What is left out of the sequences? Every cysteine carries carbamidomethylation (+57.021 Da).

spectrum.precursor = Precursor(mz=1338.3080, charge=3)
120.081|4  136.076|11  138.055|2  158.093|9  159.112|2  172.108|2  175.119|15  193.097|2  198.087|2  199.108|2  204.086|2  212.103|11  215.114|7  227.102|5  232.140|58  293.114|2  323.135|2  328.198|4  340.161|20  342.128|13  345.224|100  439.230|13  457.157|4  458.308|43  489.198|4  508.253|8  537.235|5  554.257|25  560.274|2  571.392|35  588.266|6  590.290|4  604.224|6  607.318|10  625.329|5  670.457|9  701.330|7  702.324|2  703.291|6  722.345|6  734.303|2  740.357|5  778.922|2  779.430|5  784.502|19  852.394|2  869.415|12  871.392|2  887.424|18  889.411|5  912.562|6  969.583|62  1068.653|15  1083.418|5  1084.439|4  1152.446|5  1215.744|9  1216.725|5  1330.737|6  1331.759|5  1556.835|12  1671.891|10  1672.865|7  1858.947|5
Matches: {"SVPNQVDFPGSEYAEGYESVSVDPEDFVGQNVLILGR": "90%"}
Mods: none | Share of listed intensity explained: 83% | Cleavages seen: 15 of 36 | From protein: FAD-dependent oxidoreductase domain-containing protein 2 (FOXRED2, Q8IWF2) | Protein's organism: Homo sapiens | Measured neutral mass: 4011.902 Da
Fragment matches:
345.224  y3
969.583  y9
232.140  y2
458.308  y4
571.392  y5
554.257  internal PNQVD
340.161  internal PNQ
784.502  y7
887.424  b8
175.119  y1
1068.653  y10
342.128  internal DPE
439.230  internal VPNQ
869.415  b8-H2O
1556.835  y14
136.076  imm(Y)
212.103  internal PN
607.318  b6-H2O
670.457  y6
158.093  y1-NH3
508.253  b5-H2O
215.114  y2-NH3
722.345  b7-H2O
1330.737  y12
588.266  internal PEDFV
912.562  y8
740.357  b7
625.329  b6
227.102  internal PE
328.198  y3-NH3
489.198  internal PEDF
457.157  internal DPED
120.081  imm(F)
199.108  internal PE-CO
293.114  internal EY
778.922  y14²⁺
159.112  a2

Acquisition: Organism(s): Homo sapiens. Fragment ions were generated by HCD.